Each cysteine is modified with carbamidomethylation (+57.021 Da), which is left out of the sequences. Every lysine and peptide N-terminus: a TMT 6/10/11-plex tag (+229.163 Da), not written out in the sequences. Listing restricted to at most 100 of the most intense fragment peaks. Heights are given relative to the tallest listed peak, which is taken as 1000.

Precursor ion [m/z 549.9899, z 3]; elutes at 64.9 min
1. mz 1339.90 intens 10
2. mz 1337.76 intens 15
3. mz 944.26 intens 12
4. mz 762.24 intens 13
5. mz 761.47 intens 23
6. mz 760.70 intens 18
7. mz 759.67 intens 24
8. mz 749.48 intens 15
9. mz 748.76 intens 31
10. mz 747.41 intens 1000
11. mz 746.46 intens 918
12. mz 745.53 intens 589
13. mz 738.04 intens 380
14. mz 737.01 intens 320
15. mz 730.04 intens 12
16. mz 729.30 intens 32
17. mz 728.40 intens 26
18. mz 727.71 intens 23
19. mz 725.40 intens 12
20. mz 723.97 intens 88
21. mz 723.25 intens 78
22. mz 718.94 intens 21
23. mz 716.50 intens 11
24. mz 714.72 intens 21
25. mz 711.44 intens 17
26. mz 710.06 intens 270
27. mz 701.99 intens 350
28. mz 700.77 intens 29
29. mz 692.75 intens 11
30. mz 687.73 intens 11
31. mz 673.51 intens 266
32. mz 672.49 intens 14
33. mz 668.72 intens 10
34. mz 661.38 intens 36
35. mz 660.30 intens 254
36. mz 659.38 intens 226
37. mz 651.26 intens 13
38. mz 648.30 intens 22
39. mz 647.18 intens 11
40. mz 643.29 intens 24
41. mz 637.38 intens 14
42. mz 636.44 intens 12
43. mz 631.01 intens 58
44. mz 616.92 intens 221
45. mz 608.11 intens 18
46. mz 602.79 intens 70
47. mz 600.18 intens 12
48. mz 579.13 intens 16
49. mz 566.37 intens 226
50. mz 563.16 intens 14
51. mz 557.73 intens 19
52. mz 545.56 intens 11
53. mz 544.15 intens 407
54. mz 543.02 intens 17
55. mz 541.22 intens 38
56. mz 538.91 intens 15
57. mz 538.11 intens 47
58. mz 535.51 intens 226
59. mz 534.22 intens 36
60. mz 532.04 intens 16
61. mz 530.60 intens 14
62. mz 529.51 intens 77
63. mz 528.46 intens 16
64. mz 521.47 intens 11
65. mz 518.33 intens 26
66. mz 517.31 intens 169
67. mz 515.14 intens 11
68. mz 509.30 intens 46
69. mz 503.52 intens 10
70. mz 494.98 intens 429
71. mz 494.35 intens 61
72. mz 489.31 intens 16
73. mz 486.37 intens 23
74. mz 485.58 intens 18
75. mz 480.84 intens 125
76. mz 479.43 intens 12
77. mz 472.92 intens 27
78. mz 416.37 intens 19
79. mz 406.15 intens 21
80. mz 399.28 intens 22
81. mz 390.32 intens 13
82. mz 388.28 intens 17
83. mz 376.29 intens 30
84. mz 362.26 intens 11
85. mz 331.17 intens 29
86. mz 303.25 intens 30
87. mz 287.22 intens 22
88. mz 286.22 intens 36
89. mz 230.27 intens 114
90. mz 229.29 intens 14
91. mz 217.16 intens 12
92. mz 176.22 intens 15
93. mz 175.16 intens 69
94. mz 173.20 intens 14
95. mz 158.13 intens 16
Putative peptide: TGENKPFLGAR
Confidence: confident, 99%
Next best: n/a
PTMs: only the fixed ones
Theoretical neutral mass: 1646.9510 Da
Precursor mass error: -1.9 ppm
Intensity explained: 39%
Bond coverage: 9 of 10
Neutral mass: 1646.948 Da
Residues whose order the peaks leave open: P6-F7
Fragment matches: 175.16: y1 | 660.30: y6 | 509.30: y7++ | 566.37: y8++ | 631.01: y9++ | 659.38: y10++ | 331.17: b1 | 517.31: b3 | 494.98: b5++ | 616.92: b7++ | 673.51: b8++ | 701.99: b9++ | 737.01: b10++ | 286.22: y3-NH3 | 399.28: y4-NH3 | 643.29: y6-NH3 | 728.40: b10-H2O++ | 544.15: precursor-H2O+++ | 518.33: b3 isotope | 661.38: y6 isotope

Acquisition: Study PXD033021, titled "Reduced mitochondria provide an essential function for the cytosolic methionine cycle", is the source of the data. The biological source of the sample is Paratrimastix pyriformis. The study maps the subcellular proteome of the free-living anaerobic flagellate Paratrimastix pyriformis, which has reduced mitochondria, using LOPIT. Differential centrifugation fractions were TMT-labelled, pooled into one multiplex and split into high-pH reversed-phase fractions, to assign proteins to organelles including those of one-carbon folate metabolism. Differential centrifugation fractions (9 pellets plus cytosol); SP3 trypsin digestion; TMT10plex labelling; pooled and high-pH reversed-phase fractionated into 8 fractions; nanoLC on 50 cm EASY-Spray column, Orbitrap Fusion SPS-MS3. Recorded for this sample: material: cells; tmt channels: differential centrifugation subcellular fractions (LOPIT). Proteins were cut into peptides with trypsin. The spectra come from Orbitrap Fusion, and fragmentation was by CID. Expect fragment mass errors of up to 0.5 m/z.